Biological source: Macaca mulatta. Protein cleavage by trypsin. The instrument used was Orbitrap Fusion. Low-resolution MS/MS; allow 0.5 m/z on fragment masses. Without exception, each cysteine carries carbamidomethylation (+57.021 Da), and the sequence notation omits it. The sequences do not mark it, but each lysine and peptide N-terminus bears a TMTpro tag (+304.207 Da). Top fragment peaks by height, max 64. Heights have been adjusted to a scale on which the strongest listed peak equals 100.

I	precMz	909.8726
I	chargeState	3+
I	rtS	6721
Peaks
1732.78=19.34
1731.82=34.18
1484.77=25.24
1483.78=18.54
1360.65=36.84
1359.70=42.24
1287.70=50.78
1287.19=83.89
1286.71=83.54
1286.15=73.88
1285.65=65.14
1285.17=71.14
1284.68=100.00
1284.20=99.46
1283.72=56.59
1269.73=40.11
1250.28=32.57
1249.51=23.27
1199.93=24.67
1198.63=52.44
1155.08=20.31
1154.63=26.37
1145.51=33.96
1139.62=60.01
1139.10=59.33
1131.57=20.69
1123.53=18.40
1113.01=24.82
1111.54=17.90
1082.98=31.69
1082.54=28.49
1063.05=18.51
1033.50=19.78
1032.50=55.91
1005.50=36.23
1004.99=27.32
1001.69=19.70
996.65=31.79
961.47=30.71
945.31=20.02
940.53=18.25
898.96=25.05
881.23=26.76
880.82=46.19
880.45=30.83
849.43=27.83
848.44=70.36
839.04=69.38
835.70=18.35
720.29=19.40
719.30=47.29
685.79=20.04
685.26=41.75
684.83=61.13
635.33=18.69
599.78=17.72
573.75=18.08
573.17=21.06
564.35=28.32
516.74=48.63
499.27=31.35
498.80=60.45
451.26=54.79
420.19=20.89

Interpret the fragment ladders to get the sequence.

Precursor (3+) at m/z 909.8726: neutral mass 2726.596 Da.

y-ion ladder, read starting at the C-terminus, from H2O plus a proton (19.018):
y1 451.26: +432.24 = K(+304.21)
y2 564.35: +113.09 = L/I
y3 996.65: +432.30 = K(+304.21)
y4 1111.54: +114.89 = D
y5 1198.63: +87.09 = S
y6 1269.73: +71.10 = A
y8 1483.78: +214.05 = possibly D + V, or L/I + T (order not shown)
Difference between MH+ and the last y ion: 1243.82 = residues not identified by this step

Beginning at a proton (1.007), read the b ions from the N-terminus:
b1 420.19: +419.18 = D with the terminal +304.21
b? 719.30: +299.11 = possibly L/I + W (order not shown)
b? 961.47: +242.17 = possibly E + L/I, or N + Q (order not shown)
b? 1032.50: +71.03 = A
b? 1145.51: +113.01 = L/I
b? 1359.70: +214.19 = possibly D + V, or L/I + T (order not shown)
b? 1731.82: +372.12 = a gap consistent with W + W
Going from the last b ion to the whole peptide (MH+ minus water): 977.77 = residues not identified by this step

Given the precursor mass, the b ion at 1145.51 and the y ion at 1483.78 break bonds that are 99.32 apart: V
Given the precursor mass, the b ion at 1359.70 and the y ion at 1483.78 break bonds that are 114.87 apart: D
Given the precursor mass, the b ion at 1359.70 and the y ion at 1269.73 break bonds that are 99.18 apart: V

These steps get as far as D<gap 299.11><gap 242.17>ALVDVASDKLK, leaving the gaps open. Leu and Ile weigh the same, so both are written L.

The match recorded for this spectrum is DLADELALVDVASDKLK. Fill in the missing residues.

299.11 = LAD (calculated 299.148)
242.17 = EL (calculated 242.127)
The whole peptide comes to 2726.589 Da, against 2726.596 measured.

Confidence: 0.99
Matched peaks:
451.26 → y1
564.35 → y2
996.65 → y3
498.80 → y3(2+)
1111.54 → y4
1198.63 → y5
599.78 → y5(2+)
1269.73 → y6
635.33 → y6(2+)
1483.78 → y8
940.53 → y12(2+)
1005.50 → y13(2+)
1063.05 → y14(2+)
1154.63 → y16(2+)
420.19 → b1
719.30 → b4
961.47 → b6
1032.50 → b7
1145.51 → b8
573.17 → b8(2+)
1359.70 → b10
1731.82 → b14
1082.98 → b15(2+)
1139.62 → b16(2+)
848.44 → y10(2+) or b5
720.29 → b4 13C
1033.50 → b7 13C
1360.65 → b10 13C
1732.78 → b14 13C